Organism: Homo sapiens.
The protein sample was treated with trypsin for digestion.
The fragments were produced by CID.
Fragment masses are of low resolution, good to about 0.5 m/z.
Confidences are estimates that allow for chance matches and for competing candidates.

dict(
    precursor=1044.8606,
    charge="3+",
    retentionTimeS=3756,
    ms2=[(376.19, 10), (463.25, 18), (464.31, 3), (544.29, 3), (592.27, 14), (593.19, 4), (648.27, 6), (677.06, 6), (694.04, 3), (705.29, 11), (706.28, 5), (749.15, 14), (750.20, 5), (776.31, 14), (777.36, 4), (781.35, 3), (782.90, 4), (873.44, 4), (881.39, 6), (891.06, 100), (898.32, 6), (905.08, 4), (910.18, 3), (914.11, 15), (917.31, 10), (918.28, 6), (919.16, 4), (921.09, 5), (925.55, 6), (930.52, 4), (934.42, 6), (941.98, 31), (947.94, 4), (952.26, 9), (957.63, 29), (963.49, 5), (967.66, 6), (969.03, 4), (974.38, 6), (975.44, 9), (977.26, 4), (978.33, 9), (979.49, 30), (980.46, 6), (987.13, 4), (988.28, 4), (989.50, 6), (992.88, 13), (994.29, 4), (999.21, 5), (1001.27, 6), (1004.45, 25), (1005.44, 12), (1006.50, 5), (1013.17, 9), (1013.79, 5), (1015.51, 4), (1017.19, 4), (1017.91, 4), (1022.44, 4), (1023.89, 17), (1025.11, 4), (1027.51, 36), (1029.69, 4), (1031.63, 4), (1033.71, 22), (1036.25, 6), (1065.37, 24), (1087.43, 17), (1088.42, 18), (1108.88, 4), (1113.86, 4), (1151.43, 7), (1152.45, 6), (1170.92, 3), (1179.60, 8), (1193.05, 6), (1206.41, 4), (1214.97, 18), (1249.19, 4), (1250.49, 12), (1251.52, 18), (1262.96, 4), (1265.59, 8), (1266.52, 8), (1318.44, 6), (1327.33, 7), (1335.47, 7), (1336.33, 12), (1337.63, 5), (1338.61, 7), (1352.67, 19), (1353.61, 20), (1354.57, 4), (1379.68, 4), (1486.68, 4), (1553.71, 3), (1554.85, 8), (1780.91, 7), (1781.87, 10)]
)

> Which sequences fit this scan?
1. (+229.16)-QYNNPAGLYSSENISNFNNALESK(+229.16), firm

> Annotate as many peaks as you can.
376.19 -> y1, 463.25 -> y2, 464.31 -> y2 isotope, 592.27 -> y3, 593.19 -> y3 isotope, 705.29 -> y4, 706.28 -> y4 isotope, 749.15 -> b4, 750.20 -> b4 isotope, 776.31 -> y5, 891.06 -> b14^2, 898.32 -> y14^2, 917.31 -> b6, 918.28 -> b6 isotope, 934.42 -> b15^2, 941.98 -> y15^2, 974.38 -> b7, 1004.45 -> y7, 1005.44 -> y7 isotope, 1023.89 -> y16^2, 1065.37 -> b17^2, 1087.43 -> b8, 1151.43 -> y8, 1214.97 -> b20^2, 1250.49 -> b9, 1265.59 -> y9, 1337.63 -> b10, 1352.67 -> y10, 1353.61 -> y10 isotope, 1553.71 -> b12

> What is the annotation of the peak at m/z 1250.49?
Peak m/z 1250.49 -> b9: the first 9 residues (QYNNPAGLY), charge 1+.